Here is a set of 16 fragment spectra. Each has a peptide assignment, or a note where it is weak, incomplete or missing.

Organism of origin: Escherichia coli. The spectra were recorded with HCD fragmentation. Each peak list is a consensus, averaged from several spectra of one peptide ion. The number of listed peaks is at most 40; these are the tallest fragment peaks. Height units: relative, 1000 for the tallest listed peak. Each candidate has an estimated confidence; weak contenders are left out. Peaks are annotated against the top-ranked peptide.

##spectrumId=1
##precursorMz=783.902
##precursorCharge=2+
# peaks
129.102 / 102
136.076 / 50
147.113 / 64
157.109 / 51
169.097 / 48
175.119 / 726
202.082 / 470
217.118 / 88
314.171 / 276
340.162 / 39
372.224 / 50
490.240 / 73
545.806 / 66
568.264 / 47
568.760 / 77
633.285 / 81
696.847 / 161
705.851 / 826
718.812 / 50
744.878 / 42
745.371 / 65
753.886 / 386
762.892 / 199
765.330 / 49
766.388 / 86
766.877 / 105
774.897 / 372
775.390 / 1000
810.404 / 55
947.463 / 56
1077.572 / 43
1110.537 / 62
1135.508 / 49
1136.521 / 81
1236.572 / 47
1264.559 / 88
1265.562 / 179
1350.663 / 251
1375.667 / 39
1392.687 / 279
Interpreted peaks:
m/z 175.119: y1+ +R
m/z 1077.572: y9+
m/z 705.851: y12++ +GFE
m/z 490.240: b4+
m/z 1236.572: b11+
m/z 1392.687: b12+ +R
m/z 696.847: b12++
m/z 157.109: y1-H2O+
m/z 1375.667: b12-NH3+
m/z 774.897: precursor-H2O++
m/z 775.390: precursor-NH3++
m/z 136.076: imm Y
First choice: RGFEGGQMPLYRR (prob. 0.90)

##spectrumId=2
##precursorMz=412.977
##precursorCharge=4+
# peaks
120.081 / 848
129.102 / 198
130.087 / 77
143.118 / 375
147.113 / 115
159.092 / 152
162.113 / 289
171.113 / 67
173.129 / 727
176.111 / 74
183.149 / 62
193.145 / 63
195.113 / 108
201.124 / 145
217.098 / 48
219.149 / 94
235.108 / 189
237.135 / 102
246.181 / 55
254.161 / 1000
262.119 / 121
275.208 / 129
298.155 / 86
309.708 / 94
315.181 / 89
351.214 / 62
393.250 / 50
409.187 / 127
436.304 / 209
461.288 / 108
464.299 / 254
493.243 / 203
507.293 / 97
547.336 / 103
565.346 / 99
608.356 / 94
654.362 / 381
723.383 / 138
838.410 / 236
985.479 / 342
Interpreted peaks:
m/z 147.113: y1+ +K
m/z 275.208: y2+ +K
m/z 461.288: y3+ +W
m/z 608.356: y4+ +F
m/z 723.383: y5+ +D
m/z 838.410: y6+ +D
m/z 985.479: y7+ +F
m/z 493.243: y7++
m/z 254.161: b2+ +RP
m/z 351.214: b3+ +P
m/z 176.111: b3++
m/z 464.299: b4+ +I
m/z 565.346: b5+ +T
m/z 129.102: y1-H2O+
m/z 130.087: y1-NH3+
m/z 237.135: b2-NH3+
m/z 547.336: b5-H2O+
m/z 436.304: a4+
m/z 173.129: internal TV-CO
m/z 195.113: internal PP
m/z 201.124: internal TV
m/z 315.181: internal WK
m/z 120.081: imm F
m/z 159.092: imm W
First choice: RPPITVFDDFWKK (prob. 0.99)

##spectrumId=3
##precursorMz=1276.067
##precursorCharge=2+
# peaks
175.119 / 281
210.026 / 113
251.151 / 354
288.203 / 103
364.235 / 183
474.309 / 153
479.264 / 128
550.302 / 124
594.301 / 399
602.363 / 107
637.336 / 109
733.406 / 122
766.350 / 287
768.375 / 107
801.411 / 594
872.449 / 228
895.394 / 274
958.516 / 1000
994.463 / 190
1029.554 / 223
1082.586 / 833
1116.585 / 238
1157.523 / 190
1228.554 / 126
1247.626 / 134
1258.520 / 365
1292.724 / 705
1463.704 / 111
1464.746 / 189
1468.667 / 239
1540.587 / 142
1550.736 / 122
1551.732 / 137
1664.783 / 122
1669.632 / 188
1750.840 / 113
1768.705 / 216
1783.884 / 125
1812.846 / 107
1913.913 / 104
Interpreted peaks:
m/z 175.119: y1+ +R
m/z 288.203: y2+ +L
m/z 474.309: y4+ +SV
m/z 602.363: y5+ +Q
m/z 733.406: y6+ +M
m/z 958.516: y8+ +PQ
m/z 1029.554: y9+ +A
m/z 1116.585: y10+ +S
m/z 1247.626: y11+ +M
m/z 1463.704: y13+ +SE
m/z 1550.736: y14+ +S
m/z 1812.846: y16+ +FN[Deamidated]
m/z 1551.732: y14+ 13C
First choice: SFGAM[Oxidation]QTFN[Deamidated]SSEMSAPQMQSVLR (prob. 0.99)

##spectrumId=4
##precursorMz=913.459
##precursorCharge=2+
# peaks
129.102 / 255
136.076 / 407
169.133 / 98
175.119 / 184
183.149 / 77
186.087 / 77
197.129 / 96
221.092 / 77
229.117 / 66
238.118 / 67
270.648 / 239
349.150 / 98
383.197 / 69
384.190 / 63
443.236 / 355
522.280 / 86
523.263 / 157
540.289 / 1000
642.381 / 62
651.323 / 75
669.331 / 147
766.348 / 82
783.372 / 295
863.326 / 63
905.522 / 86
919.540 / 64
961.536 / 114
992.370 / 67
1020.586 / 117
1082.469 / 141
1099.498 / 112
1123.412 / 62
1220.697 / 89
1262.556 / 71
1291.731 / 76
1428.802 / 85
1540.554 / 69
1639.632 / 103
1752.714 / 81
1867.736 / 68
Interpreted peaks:
m/z 175.119: y1+ +R
m/z 919.540: y9+
m/z 1020.586: y10+ +T
m/z 1220.697: y12+ +TV
m/z 1291.731: y13+ +A
First choice: SDM[Oxidation]GGAATVTGALAFAITR (prob. 0.90)

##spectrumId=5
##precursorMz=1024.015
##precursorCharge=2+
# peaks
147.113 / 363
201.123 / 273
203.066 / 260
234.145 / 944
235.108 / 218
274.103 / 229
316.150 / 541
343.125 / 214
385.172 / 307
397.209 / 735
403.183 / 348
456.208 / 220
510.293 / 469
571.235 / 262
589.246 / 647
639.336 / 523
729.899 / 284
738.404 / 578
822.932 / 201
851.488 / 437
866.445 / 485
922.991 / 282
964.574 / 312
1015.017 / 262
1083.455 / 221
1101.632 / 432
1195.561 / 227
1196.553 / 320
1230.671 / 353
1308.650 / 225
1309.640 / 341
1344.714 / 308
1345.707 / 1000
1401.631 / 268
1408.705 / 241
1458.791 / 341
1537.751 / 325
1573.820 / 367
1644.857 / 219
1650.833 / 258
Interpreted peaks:
m/z 147.113: y1+ +K
m/z 234.145: y2+ +S
m/z 397.209: y3+ +Y
m/z 510.293: y4+ +L
m/z 639.336: y5+ +E
m/z 738.404: y6+ +V
m/z 851.488: y7+ +I
m/z 964.574: y8+ +L
m/z 1101.632: y9+ +H
m/z 1230.671: y10+ +E
m/z 1345.707: y11+ +N[Deamidated]
m/z 1458.791: y12+ +I
m/z 729.899: y12++
m/z 1573.820: y13+ +D
m/z 1644.857: y14+ +A
m/z 822.932: y14++
m/z 866.445: y15++ +S
m/z 922.991: y16++ +L
m/z 203.066: b2+ +SD
m/z 316.150: b3+ +L
m/z 403.183: b4+ +S
m/z 589.246: b6+ +AD
m/z 1083.455: b10+
m/z 1196.553: b11+ +L
m/z 1309.640: b12+ +I
m/z 1408.705: b13+ +V
m/z 1537.751: b14+ +E
m/z 1650.833: b15+ +L
m/z 385.172: b4-H2O+
m/z 456.208: b5-H2O+
m/z 571.235: b6-H2O+
m/z 1015.017: precursor-H2O++
m/z 201.123: internal LS
m/z 274.103: internal SAD
First choice: SDLSADIN[Deamidated]EHLIVELYSK (prob. 0.99)

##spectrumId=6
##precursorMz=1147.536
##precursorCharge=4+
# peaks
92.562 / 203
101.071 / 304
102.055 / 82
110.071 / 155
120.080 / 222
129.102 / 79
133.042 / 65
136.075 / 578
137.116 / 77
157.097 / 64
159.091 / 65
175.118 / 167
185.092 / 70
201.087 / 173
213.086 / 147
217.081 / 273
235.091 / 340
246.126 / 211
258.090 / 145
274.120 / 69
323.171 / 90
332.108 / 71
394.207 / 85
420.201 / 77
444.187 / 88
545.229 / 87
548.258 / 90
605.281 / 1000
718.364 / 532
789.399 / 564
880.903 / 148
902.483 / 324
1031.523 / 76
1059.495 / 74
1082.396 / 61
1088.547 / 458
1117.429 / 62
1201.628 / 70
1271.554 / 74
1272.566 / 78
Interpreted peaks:
m/z 175.118: y1+ +R
m/z 420.201: y3+ +NM
m/z 548.258: y4+ +Q
m/z 605.281: y5+ +G
m/z 718.364: y6+ +L
m/z 789.399: y7+ +A
m/z 902.483: y8+ +L
m/z 1031.523: y9+ +E
m/z 1088.547: y10+ +G
m/z 1201.628: y11+ +L
m/z 545.229: b5+
m/z 1117.429: b10-H2O+
m/z 157.097: internal PS-CO
m/z 185.092: internal PS
m/z 217.081: internal TD
m/z 258.090: internal PC[Carbamidomethyl]
m/z 444.187: internal PC[Carbamidomethyl]VS
m/z 101.071: imm Q
m/z 102.055: imm E
m/z 133.042: imm C(cam)
First choice: SNQNTCIN[Deamidated]QMPC[Carbamidomethyl]VSLGEPVERGDVLADGPSTDLGELALGQNMR (prob. 0.80)

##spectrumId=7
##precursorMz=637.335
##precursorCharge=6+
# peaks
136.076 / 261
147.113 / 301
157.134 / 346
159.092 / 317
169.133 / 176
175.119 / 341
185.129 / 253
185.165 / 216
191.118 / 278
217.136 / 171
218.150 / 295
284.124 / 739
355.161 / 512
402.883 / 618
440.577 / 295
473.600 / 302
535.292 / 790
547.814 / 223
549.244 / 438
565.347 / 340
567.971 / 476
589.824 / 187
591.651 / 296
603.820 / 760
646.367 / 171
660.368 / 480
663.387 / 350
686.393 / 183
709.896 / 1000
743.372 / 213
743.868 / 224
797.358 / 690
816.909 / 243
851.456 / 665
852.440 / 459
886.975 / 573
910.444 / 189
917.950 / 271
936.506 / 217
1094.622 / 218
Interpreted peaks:
m/z 147.113: y1+ +K
m/z 218.150: y2+ +A
m/z 743.372: y12++
m/z 816.909: y13++ +F
m/z 917.950: y15++ +MA
m/z 535.292: b10++
m/z 603.820: b11++ +H
m/z 402.883: b11+++
m/z 660.368: b12++ +I
m/z 440.577: b12+++
m/z 709.896: b13++ +V
m/z 473.600: b13+++
m/z 851.456: b16++ +PAD
m/z 567.971: b16+++
m/z 886.975: b17++ +A
m/z 591.651: b17+++
m/z 936.506: b18++ +V
m/z 157.134: internal LA-CO
m/z 185.129: internal LA
m/z 284.124: internal PAD
m/z 355.161: internal PADA
m/z 159.092: imm W
m/z 743.868: y12++ 13C
First choice: RRAEIVAGSEHIVPADAVIMAFGFRPHNMEWLAK (prob. 0.90)

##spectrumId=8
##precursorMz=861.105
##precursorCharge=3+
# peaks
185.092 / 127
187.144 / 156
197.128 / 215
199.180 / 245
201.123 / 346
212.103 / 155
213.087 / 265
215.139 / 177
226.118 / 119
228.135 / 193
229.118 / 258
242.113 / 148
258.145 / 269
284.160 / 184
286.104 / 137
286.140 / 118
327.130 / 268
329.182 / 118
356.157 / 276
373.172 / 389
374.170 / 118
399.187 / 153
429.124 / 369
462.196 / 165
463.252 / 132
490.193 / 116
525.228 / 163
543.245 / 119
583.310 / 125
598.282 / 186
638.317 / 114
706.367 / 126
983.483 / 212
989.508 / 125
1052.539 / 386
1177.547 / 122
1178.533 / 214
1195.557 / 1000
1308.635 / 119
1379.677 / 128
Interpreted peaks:
m/z 463.252: y4+
m/z 706.367: y6+ +KD
m/z 983.483: y8+ +NY
m/z 1195.557: y10+ +PD
m/z 598.282: y10++
m/z 1308.635: y11+ +I
m/z 1379.677: y12+ +A
m/z 258.145: b3+ +SGL
m/z 373.172: b4+ +D
m/z 1177.547: y10-H2O+
m/z 1178.533: y10-NH3+
m/z 1052.539: y19-H2O++
m/z 543.245: b6-H2O+
m/z 185.092: internal PD-CO
m/z 187.144: internal TI-CO
m/z 197.128: internal TI-H2O
m/z 201.123: internal LD-CO
m/z 213.087: internal PD
m/z 215.139: internal TI
m/z 228.135: internal LN
m/z 229.118: internal LD
m/z 286.140: internal GLD
m/z 327.130: internal PDN
m/z 329.182: internal LNT
m/z 374.170: internal NTSA
m/z 490.193: internal PDNY
First choice: SGLDSTILLNTSAIPDNYKDTTNK (prob. 0.90)

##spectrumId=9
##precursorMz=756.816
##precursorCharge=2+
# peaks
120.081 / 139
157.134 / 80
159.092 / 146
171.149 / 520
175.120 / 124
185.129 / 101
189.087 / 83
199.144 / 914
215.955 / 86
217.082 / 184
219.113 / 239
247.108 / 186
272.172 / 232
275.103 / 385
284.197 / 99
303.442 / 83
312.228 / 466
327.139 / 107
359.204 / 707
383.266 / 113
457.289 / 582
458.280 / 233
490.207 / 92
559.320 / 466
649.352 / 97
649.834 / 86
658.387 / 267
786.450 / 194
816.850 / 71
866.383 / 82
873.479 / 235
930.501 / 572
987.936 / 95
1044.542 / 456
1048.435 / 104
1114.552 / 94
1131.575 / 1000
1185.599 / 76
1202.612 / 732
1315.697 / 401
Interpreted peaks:
m/z 327.139: y3+ +HGN
m/z 490.207: y4+ +Y
m/z 1048.435: y9+
m/z 217.082: b2+ +SE
m/z 189.087: a2+
m/z 120.081: imm F
First choice: SEFTNDSELYHGN (prob. 0.90)

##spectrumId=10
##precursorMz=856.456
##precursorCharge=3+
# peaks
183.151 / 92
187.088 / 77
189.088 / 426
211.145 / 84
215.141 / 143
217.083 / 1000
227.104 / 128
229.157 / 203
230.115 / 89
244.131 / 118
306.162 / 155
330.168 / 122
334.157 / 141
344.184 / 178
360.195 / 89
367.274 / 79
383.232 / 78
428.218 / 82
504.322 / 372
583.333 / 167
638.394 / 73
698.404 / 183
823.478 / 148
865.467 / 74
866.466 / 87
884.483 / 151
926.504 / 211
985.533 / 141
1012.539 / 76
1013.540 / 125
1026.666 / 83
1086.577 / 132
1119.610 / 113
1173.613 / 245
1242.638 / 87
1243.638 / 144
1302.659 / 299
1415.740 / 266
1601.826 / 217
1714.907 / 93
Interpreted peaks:
m/z 504.322: y4+
m/z 698.404: y6+ +GH
m/z 884.483: y7+ +W
m/z 985.533: y8+ +T
m/z 1086.577: y9+ +T
m/z 1173.613: y10+ +S
m/z 1302.659: y11+ +E
m/z 1415.740: y12+ +L
m/z 1601.826: y13+ +W
m/z 1714.907: y14+ +L
m/z 1119.610: y19++
m/z 217.083: b2+ +SE
m/z 330.168: b3+ +L
m/z 189.088: a2+
m/z 183.151: internal LP-CO
m/z 211.145: internal LP
First choice: SELPAILELWLESTTWGHPFIK (prob. 0.99)

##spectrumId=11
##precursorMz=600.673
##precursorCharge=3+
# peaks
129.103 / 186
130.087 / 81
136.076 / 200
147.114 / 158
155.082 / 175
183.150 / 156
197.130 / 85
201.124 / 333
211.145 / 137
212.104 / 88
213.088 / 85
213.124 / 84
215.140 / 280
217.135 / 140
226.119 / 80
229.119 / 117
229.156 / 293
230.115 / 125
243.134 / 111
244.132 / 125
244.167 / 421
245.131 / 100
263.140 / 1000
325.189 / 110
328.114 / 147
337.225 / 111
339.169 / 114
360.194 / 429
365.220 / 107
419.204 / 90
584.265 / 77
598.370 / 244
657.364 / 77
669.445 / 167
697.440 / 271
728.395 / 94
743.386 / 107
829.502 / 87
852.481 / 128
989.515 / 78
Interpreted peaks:
m/z 147.114: y1+ +K
m/z 657.364: y5+
m/z 728.395: y6+ +A
m/z 598.370: b6+
m/z 697.440: b7+ +V
m/z 129.103: y1-H2O+
m/z 130.087: y1-NH3+
m/z 201.124: y2-NH3+
m/z 669.445: a7+
m/z 136.076: imm Y
First choice: RTLGIGVIN[Deamidated]FAYYLAK (prob. 0.90)

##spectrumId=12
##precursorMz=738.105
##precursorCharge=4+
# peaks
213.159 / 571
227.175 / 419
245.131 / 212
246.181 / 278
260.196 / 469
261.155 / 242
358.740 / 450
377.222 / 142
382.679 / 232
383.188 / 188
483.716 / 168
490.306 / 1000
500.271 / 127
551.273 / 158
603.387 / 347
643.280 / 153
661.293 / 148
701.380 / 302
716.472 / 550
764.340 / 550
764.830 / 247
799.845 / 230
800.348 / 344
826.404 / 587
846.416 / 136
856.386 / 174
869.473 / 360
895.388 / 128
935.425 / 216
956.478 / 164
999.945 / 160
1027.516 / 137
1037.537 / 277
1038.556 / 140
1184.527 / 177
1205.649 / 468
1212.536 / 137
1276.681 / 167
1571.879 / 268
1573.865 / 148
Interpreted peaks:
m/z 261.155: y2+ +NK
m/z 764.340: b8+
m/z 382.679: b8++
m/z 895.388: b9+ +M
m/z 483.716: b10++ +A
m/z 1184.527: b12+ +AF
m/z 383.188: b8++ 13C
First choice: RGAFAM[Oxidation]GGMAAFIPSKDEEHNN[Deamidated]QVLNK (prob. 0.30) / RGAFAM[Oxidation]GGMAAFIPSKDEEHN[Deamidated]NQVLNK (prob. 0.25) / RGAFAM[Oxidation]GGMAAFIPSKDEEHNNQVLN[Deamidated]K (prob. 0.05)
Same sequence; the site is what is uncertain.

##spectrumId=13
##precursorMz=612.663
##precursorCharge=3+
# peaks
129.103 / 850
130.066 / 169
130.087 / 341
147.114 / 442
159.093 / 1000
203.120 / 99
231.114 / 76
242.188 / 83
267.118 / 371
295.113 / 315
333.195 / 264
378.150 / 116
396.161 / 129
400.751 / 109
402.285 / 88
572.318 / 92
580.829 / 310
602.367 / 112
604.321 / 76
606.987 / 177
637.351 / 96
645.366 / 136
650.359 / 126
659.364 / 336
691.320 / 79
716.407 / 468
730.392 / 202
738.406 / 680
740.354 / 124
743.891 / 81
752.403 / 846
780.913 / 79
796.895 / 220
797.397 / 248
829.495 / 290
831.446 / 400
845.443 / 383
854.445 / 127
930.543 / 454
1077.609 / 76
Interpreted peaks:
m/z 147.114: y1+ +K
m/z 333.195: y2+ +W
m/z 400.751: b6++
m/z 659.364: b11++
m/z 752.403: b12++ +W
m/z 845.443: b13++ +W
m/z 129.103: y1-H2O+
m/z 130.087: y1-NH3+
m/z 831.446: y13-H2O++
m/z 650.359: b11-H2O++
m/z 743.891: b12-NH3++
m/z 606.987: precursor-NH3+++
m/z 159.093: imm W
First choice: RKPYVRPMTSTWWK (prob. 0.90)

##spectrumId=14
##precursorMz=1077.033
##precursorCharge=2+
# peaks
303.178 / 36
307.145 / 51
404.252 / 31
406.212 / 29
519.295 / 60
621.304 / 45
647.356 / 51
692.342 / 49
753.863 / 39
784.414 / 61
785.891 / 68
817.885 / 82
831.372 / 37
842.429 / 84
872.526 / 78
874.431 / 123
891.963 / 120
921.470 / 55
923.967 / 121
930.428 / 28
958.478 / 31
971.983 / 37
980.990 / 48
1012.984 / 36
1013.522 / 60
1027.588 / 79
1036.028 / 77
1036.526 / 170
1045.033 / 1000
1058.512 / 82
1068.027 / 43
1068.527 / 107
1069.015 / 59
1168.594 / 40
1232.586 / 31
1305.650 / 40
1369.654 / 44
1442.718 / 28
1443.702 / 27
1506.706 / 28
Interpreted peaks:
m/z 307.145: y2+ +C[Carbamidomethyl]K
m/z 406.212: y3+ +V
m/z 519.295: y4+ +L
m/z 647.356: y5+ +Q
m/z 784.414: y6+ +H
m/z 921.470: y7+ +H
m/z 1232.586: b11+
m/z 1369.654: b12+ +H
m/z 1506.706: b13+ +H
m/z 753.863: b13++
m/z 817.885: b14++ +Q
m/z 874.431: b15++ +L
m/z 923.967: b16++ +V
m/z 1168.594: b11-CH4SO+
m/z 1305.650: b12-CH4SO+
m/z 1442.718: b13-CH4SO+
m/z 1045.033: precursor-CH4SO++
m/z 1068.027: precursor-H2O++
m/z 1068.527: precursor-NH3++
m/z 1069.015: precursor-NH3++ 13C
m/z 1443.702: b13-CH4SO+ 13C
First choice: RM[Oxidation]SVVVAENTEHHQLVC[Carbamidomethyl]K (prob. 0.90)

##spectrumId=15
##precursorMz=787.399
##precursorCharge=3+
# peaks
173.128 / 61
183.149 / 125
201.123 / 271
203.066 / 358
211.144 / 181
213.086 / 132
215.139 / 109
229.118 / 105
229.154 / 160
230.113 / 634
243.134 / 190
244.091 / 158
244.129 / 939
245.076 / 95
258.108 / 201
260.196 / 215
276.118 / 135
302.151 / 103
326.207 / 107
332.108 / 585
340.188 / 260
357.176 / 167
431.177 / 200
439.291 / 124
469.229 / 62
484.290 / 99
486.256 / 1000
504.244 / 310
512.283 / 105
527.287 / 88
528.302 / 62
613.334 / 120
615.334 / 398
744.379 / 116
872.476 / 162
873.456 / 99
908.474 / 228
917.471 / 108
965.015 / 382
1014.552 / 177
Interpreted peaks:
m/z 260.196: y2+ +IK
m/z 615.334: y5+ +PEE
m/z 744.379: y6+ +E
m/z 872.476: y7+ +K
m/z 203.066: b2+ +SD
m/z 332.108: b3+ +E
m/z 431.177: b4+ +V
m/z 469.229: internal PEEI
First choice: SDEVLSDRVN[Deamidated]ASTLKEPEEIK (prob. 0.90)

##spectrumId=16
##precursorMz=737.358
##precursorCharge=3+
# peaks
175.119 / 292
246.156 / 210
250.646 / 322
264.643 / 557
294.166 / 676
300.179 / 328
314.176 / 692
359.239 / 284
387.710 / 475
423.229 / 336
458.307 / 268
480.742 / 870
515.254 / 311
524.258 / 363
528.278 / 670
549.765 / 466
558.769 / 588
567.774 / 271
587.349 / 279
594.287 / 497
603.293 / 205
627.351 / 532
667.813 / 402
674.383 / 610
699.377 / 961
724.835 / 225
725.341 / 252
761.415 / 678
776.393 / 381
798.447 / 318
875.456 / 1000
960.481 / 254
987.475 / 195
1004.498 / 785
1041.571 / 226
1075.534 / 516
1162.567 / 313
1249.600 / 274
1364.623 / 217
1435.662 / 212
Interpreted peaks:
m/z 175.119: y1+ +R
m/z 246.156: y2+ +A
m/z 359.239: y3+ +L
m/z 458.307: y4+ +V
m/z 587.349: y5+ +E
m/z 674.383: y6+ +S
m/z 761.415: y7+ +S
m/z 294.166: b2+ +RH
m/z 528.278: b4+ +PH
m/z 264.643: b4++
m/z 627.351: b5+ +V
m/z 314.176: b5++
m/z 387.710: b6++ +F
m/z 423.229: b7++ +A
m/z 960.481: b8+ +D
m/z 480.742: b8++
m/z 524.258: b9++ +S
m/z 567.774: b10++ +S
m/z 603.293: b11++ +A
m/z 667.813: b12++ +E
m/z 987.475: y9-H2O+
m/z 515.254: b9-H2O++
m/z 558.769: b10-H2O++
m/z 594.287: b11-H2O++
First choice: RHPHVFADSSAEN[Deamidated]SSEVLAR (prob. 0.99)